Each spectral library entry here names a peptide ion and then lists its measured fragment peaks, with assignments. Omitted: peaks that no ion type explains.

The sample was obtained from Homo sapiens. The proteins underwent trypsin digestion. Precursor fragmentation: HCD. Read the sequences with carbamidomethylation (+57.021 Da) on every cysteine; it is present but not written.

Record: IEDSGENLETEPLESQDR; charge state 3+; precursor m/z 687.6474
102.0555 36 imm. E
159.0764 7 int. GE-CO
175.1191 28 y1
183.1494 19 int. PL-CO
187.0719 8 int. GE
211.1444 9 int. PL
213.0871 9 int. ET-H2O
215.1392 18 a2
231.0973 8 int. ET
243.1340 17 b2
245.0765 7 int. ED
358.1608 7 b3
422.7118 25 y7++
505.2372 29 y4
616.2628 11 y5-H2O
634.2793 35 y5
727.2849 6 b7-H2O
728.2733 8 b7-NH3
745.2986 18 b7
747.3649 22 y6
844.4167 100 y7
858.3856 9 b8
973.4607 9 y8
1074.5068 20 y9
1203.5560 6 y10
Estimated probability: 0.99

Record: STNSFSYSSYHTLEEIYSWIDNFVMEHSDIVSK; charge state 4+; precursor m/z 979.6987
120.0811 36 imm. F
129.1024 23 y1-H2O
136.0758 54 imm. Y
159.0917 95 imm. W
161.0920 51 a2
171.0765 28 b2-H2O
189.0871 61 b2
202.0823 35 int. NS
234.1449 84 y2
274.1185 26 int. SW
285.1191 29 b3-H2O
303.1288 21 b3
333.2132 36 y3
349.1513 21 int. NSF
372.1492 44 b4-H2O
390.1614 44 b4
446.2977 28 y4
648.3580 42 y6
703.3420 24 y12++
760.8553 26 y13++
785.4173 52 y7
817.3998 32 y14++
910.4411 31 y15++
914.4592 47 y8
953.9547 27 y16++
954.4554 39 y16++ isotope
1035.4900 36 y17++
1045.4974 100 y9
1144.5668 62 y10
1405.6816 27 y12
1520.7058 66 y13
1633.7856 25 y14
Estimated probability: 0.99